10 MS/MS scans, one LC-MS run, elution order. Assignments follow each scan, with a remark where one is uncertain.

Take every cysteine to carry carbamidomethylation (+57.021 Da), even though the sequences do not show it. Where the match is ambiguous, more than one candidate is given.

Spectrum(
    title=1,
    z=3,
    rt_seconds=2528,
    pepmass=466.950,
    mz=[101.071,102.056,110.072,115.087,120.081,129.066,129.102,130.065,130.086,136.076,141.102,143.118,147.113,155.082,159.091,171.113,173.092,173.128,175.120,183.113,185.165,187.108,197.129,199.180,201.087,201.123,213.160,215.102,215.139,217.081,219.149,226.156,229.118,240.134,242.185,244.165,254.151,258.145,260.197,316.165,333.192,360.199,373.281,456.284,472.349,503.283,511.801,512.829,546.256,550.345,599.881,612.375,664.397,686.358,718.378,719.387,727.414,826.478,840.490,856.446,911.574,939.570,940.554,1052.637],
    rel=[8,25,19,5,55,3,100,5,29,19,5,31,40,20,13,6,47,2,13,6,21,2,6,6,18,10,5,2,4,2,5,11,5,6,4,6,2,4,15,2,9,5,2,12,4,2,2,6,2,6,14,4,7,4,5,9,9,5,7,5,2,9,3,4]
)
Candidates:
  AEVERVKDVLLK | 99%
Annotated peaks:
102.056,imm. E
129.102,y1-H2O+
130.086,y1-NH3+
147.113,y1+
173.092,a2+
201.087,b2+
242.185,y2-H2O+
260.197,y2+
373.281,y3+
456.284,KDVL internal
472.349,y4+
550.345,y9++
599.881,y10++
664.397,y11++

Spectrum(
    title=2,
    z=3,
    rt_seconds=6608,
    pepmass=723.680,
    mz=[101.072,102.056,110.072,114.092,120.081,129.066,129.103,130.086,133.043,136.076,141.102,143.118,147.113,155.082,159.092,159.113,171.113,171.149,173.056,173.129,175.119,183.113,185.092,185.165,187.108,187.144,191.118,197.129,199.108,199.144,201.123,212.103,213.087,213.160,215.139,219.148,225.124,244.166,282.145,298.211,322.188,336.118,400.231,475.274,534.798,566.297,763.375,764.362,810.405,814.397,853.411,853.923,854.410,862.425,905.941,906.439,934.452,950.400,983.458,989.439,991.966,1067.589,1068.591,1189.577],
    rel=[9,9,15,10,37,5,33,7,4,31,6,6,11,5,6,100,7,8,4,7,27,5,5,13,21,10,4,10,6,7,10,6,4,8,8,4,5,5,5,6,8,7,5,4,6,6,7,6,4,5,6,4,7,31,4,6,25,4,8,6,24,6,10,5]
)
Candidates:
  SVDGSPTTAFTVLECEGSRR | 90%
Annotated peaks:
102.056,imm. E
120.081,imm. F
133.043,imm. C(cam)
159.113,a2+
171.113,PT-CO internal
173.056,DG internal
173.129,TV-CO internal
175.119,y1+
183.113,TV-H2O internal
185.092,SP internal
185.165,VL-CO internal
187.108,b2+
199.108,PT internal
201.123,TV internal
213.160,VL internal
475.274,y4+
763.375,y13++
862.425,y15++
905.941,y16++
906.439,y16++ iso1
934.452,y17++
983.458,y18-NH3++
989.439,y8-NH3+
991.966,y18++

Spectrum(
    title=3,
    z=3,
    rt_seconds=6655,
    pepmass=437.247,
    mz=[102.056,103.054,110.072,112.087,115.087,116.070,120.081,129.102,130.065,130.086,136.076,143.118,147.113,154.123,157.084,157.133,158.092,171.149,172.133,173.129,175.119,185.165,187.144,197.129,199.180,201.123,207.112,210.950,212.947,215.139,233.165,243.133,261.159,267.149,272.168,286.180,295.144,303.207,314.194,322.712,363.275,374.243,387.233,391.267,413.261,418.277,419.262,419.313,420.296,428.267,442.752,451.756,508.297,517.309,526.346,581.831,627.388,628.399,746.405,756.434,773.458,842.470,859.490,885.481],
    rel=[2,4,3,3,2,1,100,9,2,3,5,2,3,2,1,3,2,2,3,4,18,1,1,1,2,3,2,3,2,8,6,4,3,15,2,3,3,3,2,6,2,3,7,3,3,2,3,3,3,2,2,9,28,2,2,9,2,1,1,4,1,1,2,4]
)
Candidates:
  FFLEETLVRR | 99%
Annotated peaks:
102.056,imm. E
112.087,imm. R-NH3
120.081,imm. F
158.092,y1-NH3+
175.119,y1+
187.144,TL-CO internal
197.129,TL-H2O internal
215.139,TL internal
233.165,FL-CO internal
243.133,LE internal
261.159,FL internal
267.149,a2+
295.144,b2+
314.194,y2-NH3+
322.712,y5++
387.233,y6++
413.261,y3-NH3+
442.752,y7-H2O++
451.756,y7++
508.297,y8++
526.346,y4-NH3+
581.831,y9++
627.388,y5-NH3+
756.434,y6-NH3+
773.458,y6+
885.481,y7-NH3+

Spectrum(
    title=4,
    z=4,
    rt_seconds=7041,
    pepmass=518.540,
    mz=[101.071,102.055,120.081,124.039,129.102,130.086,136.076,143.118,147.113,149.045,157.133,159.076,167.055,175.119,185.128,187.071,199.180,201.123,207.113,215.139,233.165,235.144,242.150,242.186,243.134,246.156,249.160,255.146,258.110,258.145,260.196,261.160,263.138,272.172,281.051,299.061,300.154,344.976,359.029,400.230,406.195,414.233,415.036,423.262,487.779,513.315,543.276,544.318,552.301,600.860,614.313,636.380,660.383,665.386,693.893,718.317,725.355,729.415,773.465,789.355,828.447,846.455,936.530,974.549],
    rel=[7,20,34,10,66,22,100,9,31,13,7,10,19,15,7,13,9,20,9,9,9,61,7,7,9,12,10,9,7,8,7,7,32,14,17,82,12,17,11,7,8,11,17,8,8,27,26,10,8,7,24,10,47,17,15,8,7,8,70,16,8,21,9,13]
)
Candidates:
  KAVDEAADALLKAKEELEK | 99%
Annotated peaks:
102.055,imm. E
129.102,y1-H2O+
130.086,y1-NH3+
147.113,y1+
258.110,AAD internal
258.145,y2-H2O+
263.138,b5-H2O++
300.154,DAL internal
414.233,b4+
487.779,y8++
543.276,b5+
544.318,y9++
600.860,y10++
614.313,b6+
636.380,y11++
693.893,y12++
729.415,y13++
828.447,y7-H2O+
846.455,y7+
974.549,y8+

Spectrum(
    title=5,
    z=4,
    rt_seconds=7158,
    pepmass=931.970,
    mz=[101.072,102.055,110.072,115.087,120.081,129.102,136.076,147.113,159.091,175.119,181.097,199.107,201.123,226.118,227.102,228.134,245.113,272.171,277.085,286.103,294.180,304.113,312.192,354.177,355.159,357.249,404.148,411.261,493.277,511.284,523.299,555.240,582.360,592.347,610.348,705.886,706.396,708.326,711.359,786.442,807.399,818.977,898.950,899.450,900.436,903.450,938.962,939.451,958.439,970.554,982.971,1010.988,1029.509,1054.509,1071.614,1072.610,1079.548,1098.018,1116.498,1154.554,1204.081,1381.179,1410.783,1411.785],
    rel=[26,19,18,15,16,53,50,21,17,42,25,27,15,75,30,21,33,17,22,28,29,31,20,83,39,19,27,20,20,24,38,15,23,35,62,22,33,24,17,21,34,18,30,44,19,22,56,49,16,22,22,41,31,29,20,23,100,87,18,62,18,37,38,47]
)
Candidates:
  GAAPTLVPQQPEQVLSSGSPAASEARDPGVSESPPPGR picked at isotope +1 | 90%
Annotated peaks:
101.072,a2+
102.055,imm. E
175.119,y1+
286.103,SES-H2O internal
294.180,PTL-H2O internal
304.113,SES internal
312.192,PTL internal
354.177,PQQ internal
355.159,QPE internal
411.261,PTLV internal
493.277,b6-H2O+
511.284,b6+
523.299,y5+
582.360,a7+
592.347,b7-H2O+
610.348,b7+
708.326,PQQPEQ internal
711.359,y14++
938.962,y19++
1010.988,y21++
1054.509,y22++
1079.548,y11+
1098.018,y23++
1154.554,y24++
1381.179,y28++

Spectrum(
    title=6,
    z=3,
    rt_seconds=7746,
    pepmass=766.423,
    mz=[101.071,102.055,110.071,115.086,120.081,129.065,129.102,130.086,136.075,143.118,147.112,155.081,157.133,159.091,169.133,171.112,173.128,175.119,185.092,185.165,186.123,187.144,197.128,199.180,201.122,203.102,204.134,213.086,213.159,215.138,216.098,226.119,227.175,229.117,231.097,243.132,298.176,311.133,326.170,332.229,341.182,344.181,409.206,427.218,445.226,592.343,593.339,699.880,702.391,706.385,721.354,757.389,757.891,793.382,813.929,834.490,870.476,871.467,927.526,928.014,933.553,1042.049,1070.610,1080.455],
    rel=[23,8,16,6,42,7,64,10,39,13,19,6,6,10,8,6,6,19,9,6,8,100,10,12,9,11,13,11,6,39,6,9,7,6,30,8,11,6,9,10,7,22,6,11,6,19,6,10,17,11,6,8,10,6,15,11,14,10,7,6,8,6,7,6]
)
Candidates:
  TLTELILDAQEHVKNPYKGK | 98%
Annotated peaks:
101.071,imm. Q
102.055,imm. E
110.071,imm. H
129.102,y1-H2O+
130.086,y1-NH3+
136.075,imm. Y
147.112,y1+
186.123,y2-H2O+
187.144,a2+
197.128,b2-H2O+
199.180,LI-CO internal
201.122,LD-CO internal
203.102,TE-CO internal
204.134,y2+
213.086,TE-H2O internal
215.138,b2+
227.175,LI internal
229.117,LD internal
231.097,TE internal
243.132,EL internal
298.176,b3-H2O+
326.170,LTE-H2O internal
332.229,y3+
344.181,LTE internal
427.218,b4-H2O+
445.226,b4+
592.343,y5+
699.880,y12++
706.385,y6+
757.389,y13++
757.891,y13++ iso1
813.929,y14++
834.490,y7+
870.476,y15++
933.553,y8+
1042.049,y18++
1070.610,y9+

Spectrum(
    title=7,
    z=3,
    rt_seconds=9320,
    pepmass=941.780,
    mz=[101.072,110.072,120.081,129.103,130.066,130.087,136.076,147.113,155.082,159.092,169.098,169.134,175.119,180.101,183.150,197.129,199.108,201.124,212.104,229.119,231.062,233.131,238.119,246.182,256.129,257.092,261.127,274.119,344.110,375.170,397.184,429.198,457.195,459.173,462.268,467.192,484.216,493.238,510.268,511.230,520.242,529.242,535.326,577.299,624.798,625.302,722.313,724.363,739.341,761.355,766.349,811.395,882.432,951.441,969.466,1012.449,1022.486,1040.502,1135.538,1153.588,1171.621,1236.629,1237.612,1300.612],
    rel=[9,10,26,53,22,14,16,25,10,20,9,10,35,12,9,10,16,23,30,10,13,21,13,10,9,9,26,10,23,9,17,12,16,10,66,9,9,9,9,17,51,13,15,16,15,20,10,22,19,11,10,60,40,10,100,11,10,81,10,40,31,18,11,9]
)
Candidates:
  [Acetyl]-WSPTGPATSNPNSSIMLASASFDSTVR | 90%
Annotated peaks:
120.081,imm. F
155.082,GP internal
159.092,imm. W
169.098,PA internal
175.119,y1+
199.108,PT internal
201.124,SI internal
212.104,NP internal
238.119,PTG-H2O internal
256.129,PTG internal
462.268,y4+
577.299,y5+
724.363,y6+
739.341,b7+
811.395,y7+
882.432,y8+
969.466,y9+
1022.486,y10-H2O+
1040.502,y10+
1153.588,y11+

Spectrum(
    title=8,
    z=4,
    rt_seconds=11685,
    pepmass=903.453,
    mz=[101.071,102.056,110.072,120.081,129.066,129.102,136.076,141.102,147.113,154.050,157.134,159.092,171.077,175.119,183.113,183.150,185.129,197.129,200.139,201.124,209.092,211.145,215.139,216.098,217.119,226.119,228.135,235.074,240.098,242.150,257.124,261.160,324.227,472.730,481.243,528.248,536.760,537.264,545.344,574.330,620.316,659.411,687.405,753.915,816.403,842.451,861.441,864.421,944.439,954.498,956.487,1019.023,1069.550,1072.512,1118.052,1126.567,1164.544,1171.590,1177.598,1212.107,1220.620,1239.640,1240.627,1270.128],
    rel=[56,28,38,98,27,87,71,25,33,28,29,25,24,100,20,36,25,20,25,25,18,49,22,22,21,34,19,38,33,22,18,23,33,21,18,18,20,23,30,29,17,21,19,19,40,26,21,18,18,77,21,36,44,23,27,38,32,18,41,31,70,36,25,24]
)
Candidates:
  SM[Oxidation]NKPLEQQVSTNTEVSSEIYQWVRDELKR | 90%
Annotated peaks:
101.071,imm. Q
102.056,imm. E
136.076,imm. Y
159.092,imm. W
171.077,b2-CH4SO+
175.119,y1+
200.139,y3-NH3++
235.074,b2+
472.730,b8++
528.248,b9-NH3++
536.760,b9++
537.264,b9++ iso1
545.344,y4+
816.403,b7+
861.441,y13++
944.439,b8+
954.498,y15++
1019.023,y16++
1069.550,y17++
1072.512,b9+
1118.052,y18-NH3++
1126.567,y18++
1171.590,b10+
1212.107,y20-NH3++
1220.620,y20++
1270.128,y21++

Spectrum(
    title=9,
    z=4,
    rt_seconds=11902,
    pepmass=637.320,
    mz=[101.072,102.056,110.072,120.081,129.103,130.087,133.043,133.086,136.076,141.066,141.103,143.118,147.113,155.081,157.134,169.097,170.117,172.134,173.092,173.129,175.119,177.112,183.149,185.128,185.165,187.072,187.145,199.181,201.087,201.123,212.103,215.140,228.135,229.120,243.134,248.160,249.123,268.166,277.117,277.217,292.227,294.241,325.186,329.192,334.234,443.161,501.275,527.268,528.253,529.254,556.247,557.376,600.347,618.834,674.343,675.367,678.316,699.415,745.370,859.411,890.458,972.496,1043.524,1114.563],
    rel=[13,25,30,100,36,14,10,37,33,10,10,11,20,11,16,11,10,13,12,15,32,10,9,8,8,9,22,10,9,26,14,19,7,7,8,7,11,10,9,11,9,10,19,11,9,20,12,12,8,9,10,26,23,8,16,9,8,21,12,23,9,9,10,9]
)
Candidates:
  GTAFVTLLN[Deamidated]GEQAEAAINAFHQSR | 80%
  GTAFVTLLNGEQ[Deamidated]AEAAINAFHQSR | 10%
Annotated peaks (best match):
101.072,imm. Q
102.056,imm. E
110.072,imm. H
120.081,imm. F
141.066,b2-H2O+
175.119,y1+
212.103,b3-H2O+
249.123,y6+++
527.268,y4+
674.343,y5+
745.370,y6+
859.411,y7+
972.496,y8+
1043.524,y9+
1114.563,y10+

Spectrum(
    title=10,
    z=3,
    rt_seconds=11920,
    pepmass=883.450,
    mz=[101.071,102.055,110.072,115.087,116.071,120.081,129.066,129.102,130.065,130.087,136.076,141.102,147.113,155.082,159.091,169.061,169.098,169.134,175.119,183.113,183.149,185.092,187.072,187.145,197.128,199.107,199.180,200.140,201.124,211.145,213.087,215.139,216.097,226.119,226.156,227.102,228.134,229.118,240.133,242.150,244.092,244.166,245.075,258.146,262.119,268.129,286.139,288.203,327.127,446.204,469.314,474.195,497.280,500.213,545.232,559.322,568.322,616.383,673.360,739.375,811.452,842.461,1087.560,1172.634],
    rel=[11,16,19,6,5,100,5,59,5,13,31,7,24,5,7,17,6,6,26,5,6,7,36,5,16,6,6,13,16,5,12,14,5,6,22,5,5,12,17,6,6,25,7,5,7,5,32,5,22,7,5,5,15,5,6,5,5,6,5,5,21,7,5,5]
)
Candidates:
  EGVFPDNFAVQINELDKDFPKPK picked at isotope +1 | 40%
  EGVFPDNFAVQIN[Deamidated]ELDKDFPKPK | 20%
  EGVFPDN[Deamidated]FAVQINELDKDFPKPK | 15%
  EGVFPDNFAVQ[Deamidated]INELDKDFPKPK | 15%
Annotated peaks (best match):
101.071,imm. Q
102.055,a1+
120.081,imm. F
129.102,y1-H2O+
130.087,y1-NH3+
147.113,y1+
169.061,b2-H2O+
187.072,b2+
226.156,y2-H2O+
244.166,y2+
258.146,a3+
268.129,b3-H2O+
286.139,b3+
469.314,y4+
616.383,y5+

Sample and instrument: This one is from Homo sapiens. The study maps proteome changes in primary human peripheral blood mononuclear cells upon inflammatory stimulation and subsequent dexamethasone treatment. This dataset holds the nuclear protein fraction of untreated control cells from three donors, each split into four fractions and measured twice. Sample details: material: peripheral blood mononuclear cells; treatment: untreated control; extract: nuclear proteins; method: Q Exactive LC-MS/MS. Proteolysis: trypsin. Precursors were fragmented using HCD.